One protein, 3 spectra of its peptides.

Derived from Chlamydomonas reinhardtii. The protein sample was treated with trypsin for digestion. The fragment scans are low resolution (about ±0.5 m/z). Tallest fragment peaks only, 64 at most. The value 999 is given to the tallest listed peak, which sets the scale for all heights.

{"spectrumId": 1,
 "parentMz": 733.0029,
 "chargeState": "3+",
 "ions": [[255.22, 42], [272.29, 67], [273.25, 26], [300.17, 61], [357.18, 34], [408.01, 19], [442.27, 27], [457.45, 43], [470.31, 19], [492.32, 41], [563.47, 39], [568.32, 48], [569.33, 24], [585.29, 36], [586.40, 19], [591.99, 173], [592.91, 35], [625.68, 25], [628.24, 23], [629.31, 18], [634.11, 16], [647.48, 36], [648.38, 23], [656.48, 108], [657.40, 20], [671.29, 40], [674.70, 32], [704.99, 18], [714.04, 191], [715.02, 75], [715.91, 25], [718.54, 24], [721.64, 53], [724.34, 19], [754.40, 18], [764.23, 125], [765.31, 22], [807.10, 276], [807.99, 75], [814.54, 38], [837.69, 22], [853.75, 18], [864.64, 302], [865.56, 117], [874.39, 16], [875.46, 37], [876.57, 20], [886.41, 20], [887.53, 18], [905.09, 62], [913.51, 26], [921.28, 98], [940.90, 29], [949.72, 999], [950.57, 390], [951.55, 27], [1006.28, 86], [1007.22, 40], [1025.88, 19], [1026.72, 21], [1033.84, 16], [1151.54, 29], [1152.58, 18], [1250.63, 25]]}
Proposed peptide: WLGLDWDEGPDVGGAHGPYR [0.99]
Peak identities:
a2: 272.29
b2: 300.17
b3: 357.18
y9^2+: 457.45
b4: 470.31
y4: 492.32
y11^2+: 563.47
y12^2+: 591.99
y13^2+: 656.48
y14^2+: 714.04
y15^2+: 807.10
y8: 814.54
y16^2+: 864.64
b7: 886.41
y9: 913.51
y17^2+: 921.28
y18^2+: 949.72
y19^2+: 1006.28
b10-18: 1151.54
b10-18 isotope: 1152.58

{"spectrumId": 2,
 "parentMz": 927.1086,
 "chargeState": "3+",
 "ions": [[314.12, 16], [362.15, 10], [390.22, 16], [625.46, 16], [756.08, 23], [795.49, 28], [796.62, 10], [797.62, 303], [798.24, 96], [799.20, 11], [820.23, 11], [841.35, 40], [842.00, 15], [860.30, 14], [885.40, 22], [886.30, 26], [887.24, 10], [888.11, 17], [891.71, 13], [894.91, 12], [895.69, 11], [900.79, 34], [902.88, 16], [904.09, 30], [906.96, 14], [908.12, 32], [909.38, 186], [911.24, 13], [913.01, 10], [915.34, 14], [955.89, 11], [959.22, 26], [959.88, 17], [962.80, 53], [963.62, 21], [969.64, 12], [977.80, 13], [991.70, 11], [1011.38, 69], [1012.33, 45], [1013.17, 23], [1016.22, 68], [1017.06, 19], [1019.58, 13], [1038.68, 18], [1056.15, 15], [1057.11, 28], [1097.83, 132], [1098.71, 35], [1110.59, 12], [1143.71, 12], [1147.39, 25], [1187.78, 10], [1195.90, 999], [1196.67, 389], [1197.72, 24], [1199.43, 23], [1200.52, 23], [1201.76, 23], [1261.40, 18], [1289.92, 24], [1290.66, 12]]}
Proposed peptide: SNGMPVYNFC[Carbamidomethyl]VAVDDALMGITHVLR [0.99]
Peak identities:
y14^2+: 756.08
y7: 795.49
y7 isotope: 796.62
y21^3+: 797.62
y22^3+: 841.35
y16^2+: 885.40
y8-17: 909.38
y17^2+: 959.22
y18^2+: 1016.22
y19^2+: 1097.83
y20^2+: 1147.39
y21^2+: 1195.90
y23^2+: 1289.92

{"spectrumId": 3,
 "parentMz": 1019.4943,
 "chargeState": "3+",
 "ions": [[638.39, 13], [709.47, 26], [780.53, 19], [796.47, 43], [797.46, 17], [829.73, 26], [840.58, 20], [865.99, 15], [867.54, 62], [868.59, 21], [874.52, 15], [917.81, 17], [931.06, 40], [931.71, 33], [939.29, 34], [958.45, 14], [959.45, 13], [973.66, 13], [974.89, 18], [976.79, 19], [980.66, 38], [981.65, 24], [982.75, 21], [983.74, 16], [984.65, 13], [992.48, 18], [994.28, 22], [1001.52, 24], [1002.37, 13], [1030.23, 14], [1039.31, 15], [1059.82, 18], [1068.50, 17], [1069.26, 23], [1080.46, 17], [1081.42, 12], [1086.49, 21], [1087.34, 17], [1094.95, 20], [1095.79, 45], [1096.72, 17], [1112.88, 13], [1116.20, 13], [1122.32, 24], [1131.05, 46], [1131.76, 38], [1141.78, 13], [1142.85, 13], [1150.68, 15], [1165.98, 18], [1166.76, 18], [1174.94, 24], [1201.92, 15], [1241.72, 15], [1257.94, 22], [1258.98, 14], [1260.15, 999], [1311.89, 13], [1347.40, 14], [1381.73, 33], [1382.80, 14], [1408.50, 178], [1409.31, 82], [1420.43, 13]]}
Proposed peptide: QLPEEEAAAMAGQHLVAC[Carbamidomethyl]GLLASADSAFAK [0.99]
Peak identities:
y7: 709.47
y8: 796.47
y9: 867.54
y10: 980.66
y10 isotope: 981.65
y20^2+: 994.28
b23^2+: 1174.94
y14: 1381.73
y14 isotope: 1382.80
y28^2+: 1408.50

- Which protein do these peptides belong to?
  glutamate--tRNA ligase (CHLRE_07g313700v5, A0A2K3DII9).

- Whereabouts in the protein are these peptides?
  WLGLDWDEGPDVGGAHGPYR (119-138), SNGMPVYNFCVAVDDALMGITHVLR (244-268), QLPEEEAAAMAGQHLVACGLLASADSAFAK (383-412).

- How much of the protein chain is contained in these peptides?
  75 of 560 residues (13%).